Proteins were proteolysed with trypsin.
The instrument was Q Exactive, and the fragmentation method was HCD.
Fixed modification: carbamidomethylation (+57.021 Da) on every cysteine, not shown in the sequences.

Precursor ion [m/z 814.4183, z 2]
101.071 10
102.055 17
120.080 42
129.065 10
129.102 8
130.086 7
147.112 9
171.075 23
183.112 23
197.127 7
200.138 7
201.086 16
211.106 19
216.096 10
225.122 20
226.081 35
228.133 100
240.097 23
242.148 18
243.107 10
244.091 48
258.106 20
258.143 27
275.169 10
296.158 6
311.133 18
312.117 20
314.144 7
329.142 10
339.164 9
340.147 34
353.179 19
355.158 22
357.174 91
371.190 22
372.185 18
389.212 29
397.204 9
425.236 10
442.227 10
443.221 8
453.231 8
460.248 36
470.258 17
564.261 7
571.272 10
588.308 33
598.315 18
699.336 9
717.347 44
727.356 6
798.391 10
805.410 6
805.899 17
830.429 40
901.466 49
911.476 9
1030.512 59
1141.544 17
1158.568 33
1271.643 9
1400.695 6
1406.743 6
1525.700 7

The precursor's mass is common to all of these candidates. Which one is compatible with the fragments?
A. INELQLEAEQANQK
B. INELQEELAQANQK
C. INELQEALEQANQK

C

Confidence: 99%
Fragment ions:
101.071  Q immonium
102.055  E immonium
129.102  y1-H2O+
130.086  y1-NH3+
147.112  y1+
200.138  a2+
201.086  int. EA
211.106  b2-NH3+
216.096  int. NE-CO
226.081  int. NE-H2O
228.133  b2+
240.097  int. QE-H2O
242.148  int. LQ
243.107  int. NQ
244.091  int. NE
258.106  int. QE
258.143  y2-NH3+
275.169  y2+
311.133  int. QEA-H2O
314.144  int. QAN
329.142  int. QEA
339.164  b3-H2O+
340.147  b3-NH3+
353.179  int. ELQ-H2O
357.174  b3+
371.190  int. ELQ
372.185  y3-NH3+
389.212  y3+
442.227  int. LQEA
443.221  y4-NH3+
453.231  b4-NH3+
460.248  y4+
470.258  b4+
588.308  y5+
598.315  b5+
699.336  y6-H2O+
717.347  y6+
727.356  b6+
798.391  b7+
805.410  precursor-H2O++
805.899  precursor-NH3++
830.429  y7+
901.466  y8+
911.476  b8+
1030.512  y9+
1141.544  y10-NH3+
1158.568  y10+
1271.643  y11+
1400.695  y12+